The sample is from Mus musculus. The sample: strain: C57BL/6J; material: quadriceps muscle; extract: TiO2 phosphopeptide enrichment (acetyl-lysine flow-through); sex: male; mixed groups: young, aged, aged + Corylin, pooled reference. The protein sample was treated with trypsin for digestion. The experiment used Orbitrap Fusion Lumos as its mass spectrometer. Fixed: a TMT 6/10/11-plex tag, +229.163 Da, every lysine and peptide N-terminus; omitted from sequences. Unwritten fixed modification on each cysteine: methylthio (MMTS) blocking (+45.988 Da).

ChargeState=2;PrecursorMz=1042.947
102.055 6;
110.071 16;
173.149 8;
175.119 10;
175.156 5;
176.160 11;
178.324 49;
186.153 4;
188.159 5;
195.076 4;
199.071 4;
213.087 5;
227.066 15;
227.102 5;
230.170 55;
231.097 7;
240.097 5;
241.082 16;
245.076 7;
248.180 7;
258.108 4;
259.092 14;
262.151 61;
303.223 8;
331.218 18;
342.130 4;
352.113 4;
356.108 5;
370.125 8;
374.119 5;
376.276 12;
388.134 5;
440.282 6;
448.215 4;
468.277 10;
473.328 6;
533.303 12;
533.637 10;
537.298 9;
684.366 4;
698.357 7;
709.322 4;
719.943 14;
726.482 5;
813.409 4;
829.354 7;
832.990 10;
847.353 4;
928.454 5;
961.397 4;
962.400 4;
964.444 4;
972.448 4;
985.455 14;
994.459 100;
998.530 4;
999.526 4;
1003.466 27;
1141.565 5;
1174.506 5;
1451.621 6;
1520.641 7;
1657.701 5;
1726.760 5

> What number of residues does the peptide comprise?
It has 15 residues.

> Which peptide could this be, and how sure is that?
THS(ph)FENVNCHLADSR (prob. 0.99)

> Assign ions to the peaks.
102.055: Imm-E
110.071: Imm-H
175.119: y1
230.170: intact tag
262.151: y2
303.223: a1
331.218: b1
440.282: a2
448.215: y4
468.277: b2
537.298: b3-H3PO4
684.366: b4-H3PO4
698.357: y6
813.409: b5-H3PO4
847.353: y7
961.397: y8
962.400: y8 iso1
1174.506: y10